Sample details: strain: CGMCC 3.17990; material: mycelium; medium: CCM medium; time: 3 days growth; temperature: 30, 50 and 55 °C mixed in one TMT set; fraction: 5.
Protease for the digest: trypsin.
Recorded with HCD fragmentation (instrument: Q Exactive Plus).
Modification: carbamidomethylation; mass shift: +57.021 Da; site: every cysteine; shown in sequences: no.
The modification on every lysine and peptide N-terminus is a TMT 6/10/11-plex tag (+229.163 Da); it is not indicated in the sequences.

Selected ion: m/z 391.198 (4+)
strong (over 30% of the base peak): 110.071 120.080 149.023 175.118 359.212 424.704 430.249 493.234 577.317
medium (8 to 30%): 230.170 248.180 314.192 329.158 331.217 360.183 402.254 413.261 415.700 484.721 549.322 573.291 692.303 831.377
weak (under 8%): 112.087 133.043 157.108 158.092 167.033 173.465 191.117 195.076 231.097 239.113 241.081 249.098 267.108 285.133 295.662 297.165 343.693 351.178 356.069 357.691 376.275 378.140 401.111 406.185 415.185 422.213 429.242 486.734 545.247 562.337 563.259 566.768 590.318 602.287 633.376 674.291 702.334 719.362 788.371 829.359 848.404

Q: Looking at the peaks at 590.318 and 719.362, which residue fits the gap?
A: The residue mass of glutamate (E) is 129.043, which matches the gap of 129.044.

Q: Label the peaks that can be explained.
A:
ion	m/z
y(1) +R	175.12
y(2) +R	331.22
y(4) +CV	590.32
y(4)++	295.66
y(5) +E	719.36
y(5)++	360.18
y(6) +E	848.40
y(6)++	424.70
y(7)++ +H	493.23
y(7)+++	329.16
y(8)++ +F	566.77
y(9)++ +A	602.29
b(1) +E	359.21
b(2) +A	430.25
b(3) +F	577.32
b(4)++ +H	357.69
b(5)++ +E	422.21
b(6)++ +E	486.73
y(1)-H2O	157.11
y(1)-NH3	158.09
y(2)-NH3	314.19
y(3)-NH3	413.26
y(4)-NH3	573.29
y(5)-NH3	702.33
y(5)-H2O++	351.18
y(6)-NH3	831.38
y(6)-H2O++	415.70
y(7)-NH3++	484.72
a(2)	402.25
a(3)	549.32
internal HE-CO	239.11
internal HE-H2O	249.10
internal HE	267.11
internal FH	285.13
internal ECVR	545.25
immonium H	110.07
immonium R-NH3	112.09
immonium F	120.08
immonium C(cam)	133.04
tag ion	230.17

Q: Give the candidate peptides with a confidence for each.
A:
#1 EAFHEECVRR [0.99]

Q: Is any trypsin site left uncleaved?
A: Cleavage did not occur after R9; the total is 1.